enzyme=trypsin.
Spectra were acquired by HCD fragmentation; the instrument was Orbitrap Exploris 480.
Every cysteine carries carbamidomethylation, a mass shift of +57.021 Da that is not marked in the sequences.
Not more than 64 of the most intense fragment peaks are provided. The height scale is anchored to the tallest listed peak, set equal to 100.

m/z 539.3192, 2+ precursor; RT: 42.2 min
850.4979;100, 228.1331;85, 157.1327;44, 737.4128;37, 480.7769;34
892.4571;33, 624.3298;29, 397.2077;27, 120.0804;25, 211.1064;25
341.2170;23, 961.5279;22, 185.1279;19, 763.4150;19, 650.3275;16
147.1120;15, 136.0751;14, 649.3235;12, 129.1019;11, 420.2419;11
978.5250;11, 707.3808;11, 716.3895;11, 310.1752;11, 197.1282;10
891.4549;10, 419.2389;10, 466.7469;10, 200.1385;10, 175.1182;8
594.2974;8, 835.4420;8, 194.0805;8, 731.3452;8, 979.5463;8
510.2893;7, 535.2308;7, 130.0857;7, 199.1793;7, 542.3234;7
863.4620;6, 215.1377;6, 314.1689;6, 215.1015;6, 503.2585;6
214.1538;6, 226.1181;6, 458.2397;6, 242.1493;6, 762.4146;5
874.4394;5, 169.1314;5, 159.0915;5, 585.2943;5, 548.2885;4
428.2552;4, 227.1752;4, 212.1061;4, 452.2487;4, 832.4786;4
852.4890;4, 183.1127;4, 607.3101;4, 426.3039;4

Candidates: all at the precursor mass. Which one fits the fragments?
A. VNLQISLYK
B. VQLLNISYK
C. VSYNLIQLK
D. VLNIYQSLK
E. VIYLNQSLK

B
A count of matched b and y ions gives 3 for A, 9 for B, 1 for C, 1 for D and 1 for E.

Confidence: 99%
Annotated peaks:
129.1019: y1-H2O
130.0857: y1-NH3
136.0751: imm. Y
147.1120: y1
199.1793: internal-LL-CO
200.1385: a2
211.1064: b2-NH3
214.1538: internal-QL-CO
227.1752: internal-LL
228.1331: b2
242.1493: internal-QL
310.1752: y2
341.2170: b3
397.2077: y3
480.7769: y8-H2O++
510.2893: y4
607.3101: y5-NH3
624.3298: y5
737.4128: y6
832.4786: y7-H2O
850.4979: y7
961.5279: y8-NH3